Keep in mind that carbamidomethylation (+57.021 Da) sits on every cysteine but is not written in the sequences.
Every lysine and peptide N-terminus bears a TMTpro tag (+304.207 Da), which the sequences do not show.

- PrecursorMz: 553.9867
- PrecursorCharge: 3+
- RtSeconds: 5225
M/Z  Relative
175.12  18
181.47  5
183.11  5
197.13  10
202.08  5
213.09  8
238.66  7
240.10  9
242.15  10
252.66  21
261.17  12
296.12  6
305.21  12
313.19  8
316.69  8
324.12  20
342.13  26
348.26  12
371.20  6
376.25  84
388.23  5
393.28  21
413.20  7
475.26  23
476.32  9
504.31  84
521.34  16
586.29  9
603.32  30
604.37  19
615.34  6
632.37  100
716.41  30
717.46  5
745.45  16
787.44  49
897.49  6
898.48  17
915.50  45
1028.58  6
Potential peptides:
  AQQIQALQSNVR (confidence 99%)
Chemical formula: C64[13C]7H123N21[15N]2O22
Monoisotopic mass: 1658.9389 Da
Precursor mass error: -0.4 ppm
Bonds covered: 10 of 11
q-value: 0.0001
Protein: Fibrinogen alpha chain (Fga, E9PV24)
Residues: 150-161
Organism: Mus musculus
Measured neutral mass: 1658.938 Da
Fragment annotation: 175.12 (y1) | 202.08 (internal SN) | 242.15 (internal QI) | 305.21 (cleaved tag) | 313.19 (internal IQA) | 348.26 (a1) | 371.20 (y3-NH3) | 376.25 (b1) | 388.23 (y3) | 475.26 (y4) | 476.32 (a2) | 504.31 (b2) | 586.29 (y5-NH3) | 603.32 (y5) | 604.37 (a3) | 615.34 (b3-NH3) | 632.37 (b3) | 716.41 (y6) | 717.46 (a4) | 745.45 (b4) | 787.44 (y7) | 897.49 (y8-H2O) | 898.48 (y8-NH3) | 915.50 (y8) | 1028.58 (y9)

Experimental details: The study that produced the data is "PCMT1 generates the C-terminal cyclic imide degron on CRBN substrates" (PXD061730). Organisms in this study: Homo sapiens and Mus musculus. Urea lysis, reduction and alkylation, methanol-chloroform precipitation, Lys-C/trypsin digestion, TMTpro 16-plex labelling, high-pH reverse-phase fractionation into 20 pooled fractions, LC-MS/MS on an Orbitrap Eclipse. Sample details: run type: fraction series; material: hippocampus; tmt channels: wild type and Crbn knockout mice (4 each); fraction: 14. Proteolysis was carried out with trypsin. Acquisition: HCD on Orbitrap Eclipse.